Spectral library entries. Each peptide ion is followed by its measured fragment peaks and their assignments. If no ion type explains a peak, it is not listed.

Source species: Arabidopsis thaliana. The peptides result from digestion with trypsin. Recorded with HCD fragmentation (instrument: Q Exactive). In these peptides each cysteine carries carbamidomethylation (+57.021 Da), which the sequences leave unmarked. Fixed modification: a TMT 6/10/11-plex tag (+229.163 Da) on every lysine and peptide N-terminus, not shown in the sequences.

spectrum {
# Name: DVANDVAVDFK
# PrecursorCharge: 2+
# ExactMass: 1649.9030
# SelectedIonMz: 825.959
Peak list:
230.170: 84 cleaved tag,
345.196: 63 b1,
376.274: 43 y1,
416.271: 16 a2,
444.265: 31 b2,
515.303: 19 b3,
523.343: 91 y2,
629.345: 12 b4,
638.372: 33 y3,
737.438: 19 y4,
744.373: 100 b5,
808.476: 33 y5,
816.956: 14 prec-H2O++,
817.446: 26 prec-NH3++,
843.437: 32 b6,
907.553: 28 y6,
914.472: 41 b7,
1013.550: 18 b8,
1128.569: 53 b9,
1136.618: 14 y8,
1207.648: 16 y9,
1306.714: 14 y10
}
How sure: very strong, 99%